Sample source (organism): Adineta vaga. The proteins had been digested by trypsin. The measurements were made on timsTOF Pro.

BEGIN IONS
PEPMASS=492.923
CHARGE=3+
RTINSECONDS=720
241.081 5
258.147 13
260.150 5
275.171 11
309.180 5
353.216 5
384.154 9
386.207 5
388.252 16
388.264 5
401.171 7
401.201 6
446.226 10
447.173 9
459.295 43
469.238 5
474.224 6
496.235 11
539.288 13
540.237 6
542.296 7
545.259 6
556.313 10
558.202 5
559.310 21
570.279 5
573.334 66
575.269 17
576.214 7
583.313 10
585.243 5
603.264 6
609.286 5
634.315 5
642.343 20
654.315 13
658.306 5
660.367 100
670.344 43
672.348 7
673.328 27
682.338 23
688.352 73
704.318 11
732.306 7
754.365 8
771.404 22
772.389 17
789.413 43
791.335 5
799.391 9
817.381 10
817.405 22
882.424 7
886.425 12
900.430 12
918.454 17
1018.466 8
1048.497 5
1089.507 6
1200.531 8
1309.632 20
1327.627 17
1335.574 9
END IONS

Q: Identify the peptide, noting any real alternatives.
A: LKTSEEESNALQK
Certainty: 99%

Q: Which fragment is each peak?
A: 275.171 is y2; 388.252 is y3; 459.295 is y4; 573.334 is y5; 660.367 is y6; 789.413 is y7; 918.454 is y8; 682.338 is y12^2; 559.310 is b5; 688.352 is b6; 817.405 is b7; 1018.466 is b9; 1089.507 is b10; 545.259 is b10^2; 258.147 is y2-NH3; 556.313 is y5-NH3; 771.404 is y7-H2O; 772.389 is y7-NH3; 386.207 is y7-H2O^2; 900.430 is y8-H2O; 609.286 is y11-H2O^2; 673.328 is y12-H2O^2; 670.344 is b6-H2O; 799.391 is b7-H2O; 886.425 is b8-H2O; 446.226 is int. KTSE; 447.173 is int. TSEE

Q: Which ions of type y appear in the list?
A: y2, y3, y4, y5, y6, y7, y8 and y12.

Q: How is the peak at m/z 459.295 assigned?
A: The identity of the m/z 459.295 peak is y4: the last 4 residues (ALQK), charge 1+.

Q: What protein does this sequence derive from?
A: PHD-type domain-containing protein (JYZ213_LOCUS12147, A0A814BTH9, Adineta steineri), residues 46 to 58 (other genes whose proteins hold it: 5).

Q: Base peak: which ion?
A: The ion at m/z 660.367 is y6, corresponding to the last 6 residues (SNALQK), charge 1+.